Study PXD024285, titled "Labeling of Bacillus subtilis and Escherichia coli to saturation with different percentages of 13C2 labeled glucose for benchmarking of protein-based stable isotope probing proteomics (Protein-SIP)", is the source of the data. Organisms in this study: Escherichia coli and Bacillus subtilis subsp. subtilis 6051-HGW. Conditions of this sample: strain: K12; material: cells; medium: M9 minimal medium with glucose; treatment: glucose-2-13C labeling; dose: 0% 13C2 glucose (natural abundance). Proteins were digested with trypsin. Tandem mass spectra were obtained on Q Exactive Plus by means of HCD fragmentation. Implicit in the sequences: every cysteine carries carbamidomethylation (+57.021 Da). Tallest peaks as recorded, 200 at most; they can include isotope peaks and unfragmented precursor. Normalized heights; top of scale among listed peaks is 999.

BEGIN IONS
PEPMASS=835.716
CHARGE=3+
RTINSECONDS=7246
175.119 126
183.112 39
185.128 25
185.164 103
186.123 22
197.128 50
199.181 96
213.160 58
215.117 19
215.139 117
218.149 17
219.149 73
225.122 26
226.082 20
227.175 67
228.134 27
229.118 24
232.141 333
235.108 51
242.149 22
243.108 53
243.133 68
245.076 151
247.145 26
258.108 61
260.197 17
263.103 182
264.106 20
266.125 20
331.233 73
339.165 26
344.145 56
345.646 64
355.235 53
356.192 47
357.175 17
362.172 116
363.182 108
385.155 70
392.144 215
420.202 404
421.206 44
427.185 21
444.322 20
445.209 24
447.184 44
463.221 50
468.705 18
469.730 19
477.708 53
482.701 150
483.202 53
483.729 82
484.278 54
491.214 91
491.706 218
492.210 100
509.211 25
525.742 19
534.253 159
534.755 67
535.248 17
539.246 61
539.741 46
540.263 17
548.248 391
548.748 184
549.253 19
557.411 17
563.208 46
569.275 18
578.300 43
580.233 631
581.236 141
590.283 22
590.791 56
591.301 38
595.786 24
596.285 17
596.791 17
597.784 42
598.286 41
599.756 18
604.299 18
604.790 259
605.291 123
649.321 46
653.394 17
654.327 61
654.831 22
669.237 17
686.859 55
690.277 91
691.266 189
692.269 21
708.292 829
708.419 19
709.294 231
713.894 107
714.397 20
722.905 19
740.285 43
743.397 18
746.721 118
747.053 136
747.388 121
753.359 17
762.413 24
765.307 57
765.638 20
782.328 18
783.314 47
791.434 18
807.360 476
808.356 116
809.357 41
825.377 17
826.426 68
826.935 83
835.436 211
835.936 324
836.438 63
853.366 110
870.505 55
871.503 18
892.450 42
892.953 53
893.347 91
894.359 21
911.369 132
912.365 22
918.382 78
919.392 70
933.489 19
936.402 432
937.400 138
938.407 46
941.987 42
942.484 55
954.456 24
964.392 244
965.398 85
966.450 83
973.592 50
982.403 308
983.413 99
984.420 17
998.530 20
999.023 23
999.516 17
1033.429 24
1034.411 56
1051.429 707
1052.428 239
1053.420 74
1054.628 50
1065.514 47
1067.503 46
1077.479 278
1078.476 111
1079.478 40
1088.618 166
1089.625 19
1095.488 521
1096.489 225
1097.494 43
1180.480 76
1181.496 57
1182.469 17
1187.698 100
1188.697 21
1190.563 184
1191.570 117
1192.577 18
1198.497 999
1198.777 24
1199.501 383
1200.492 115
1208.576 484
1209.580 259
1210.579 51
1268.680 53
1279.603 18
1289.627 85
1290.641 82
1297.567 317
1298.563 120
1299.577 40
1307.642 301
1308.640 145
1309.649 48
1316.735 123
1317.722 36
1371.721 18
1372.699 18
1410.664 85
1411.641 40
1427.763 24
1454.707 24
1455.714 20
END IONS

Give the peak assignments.
175.119 is y1 | 185.128 is int(AL) | 185.164 is int(LV-CO) | 199.181 is int(LL-CO) | 213.160 is int(LV) | 215.117 is y2-NH3 | 215.139 is a2 | 219.149 is int(VF-CO) | 225.122 is b2-H2O | 227.175 is int(LL) | 228.134 is int(VQ) | 229.118 is int(EV) | 232.141 is y2 | 235.108 is int(FD-CO) | 243.133 is b2 | 245.076 is int(DE) | 247.145 is int(VF) | 263.103 is int(FD) | 264.106 is int(FD) iso1 | 266.125 is int(QH) | 339.165 is int(EVQ-H2O) | 344.145 is int(DEV) | 357.175 is int(EVQ) | 362.172 is int(VFD) | 363.182 is y3 | 385.155 is b3-H2O | 392.144 is int(FDE) | 420.202 is y4 | 421.206 is y4 iso1 | 447.184 is b7-H2O²⁺ | 468.705 is y8²⁺ | 482.701 is b8-H2O²⁺ | 483.202 is b8-H2O²⁺ iso1 | 491.214 is int(VFDE) | 491.706 is b8²⁺ | 492.210 is b8²⁺ iso1 | 509.211 is int(DQHQ) | 539.246 is b9-H2O²⁺ | 548.248 is b9²⁺ | 548.748 is b9²⁺ iso1 | 549.253 is b9²⁺ iso2 | 563.208 is y5-NH3 | 580.233 is y5 | 581.236 is y5 iso1 | 595.786 is b10-H2O²⁺ | 596.285 is b10-H2O²⁺ iso1 | 596.791 is b10-H2O²⁺ iso2 | 599.756 is y10²⁺ | 604.790 is b10²⁺ | 605.291 is b10²⁺ iso1 | 654.327 is b11²⁺ | 654.831 is b11²⁺ iso1 | 691.266 is y6-NH3 | 692.269 is y6-NH3 iso1 | 708.292 is y6 | 709.294 is y6 iso1 | 753.359 is y13-H2O²⁺ | 783.314 is b6 | 807.360 is y7 | 808.356 is y7 iso1 | 809.357 is y7 iso2 | 911.369 is b7 | 912.365 is b7 iso1 | 936.402 is y8 | 937.400 is y8 iso1 | 938.407 is y8 iso2 | 954.456 is b16-H2O²⁺ | 964.392 is b8-H2O | 965.398 is b8-H2O iso1 | 982.403 is b8 | 983.413 is b8 iso1 | 984.420 is b8 iso2 | 1034.411 is y9-NH3 | 1051.429 is y9 | 1052.428 is y9 iso1 | 1077.479 is b9-H2O | 1078.476 is b9-H2O iso1 | 1079.478 is b9-H2O iso2 | 1095.488 is b9 | 1096.489 is b9 iso1 | 1097.494 is b9 iso2 | 1180.480 is y10-H2O | 1190.563 is b10-H2O | 1191.570 is b10-H2O iso1 | 1192.577 is b10-H2O iso2 | 1198.497 is y10 | 1199.501 is y10 iso1 | 1208.576 is b10 | 1209.580 is b10 iso1 | 1210.579 is b10 iso2 | 1289.627 is b11-H2O | 1290.641 is b11-H2O iso1 | 1297.567 is y11 | 1298.563 is y11 iso1 | 1299.577 is y11 iso2 | 1307.642 is b11 | 1308.640 is b11 iso1 | 1309.649 is b11 iso2 | 1454.707 is b12 | 1455.714 is b12 iso1

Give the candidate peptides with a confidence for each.
1. ELCDQHQALLVFDEVQCGMGR, near certain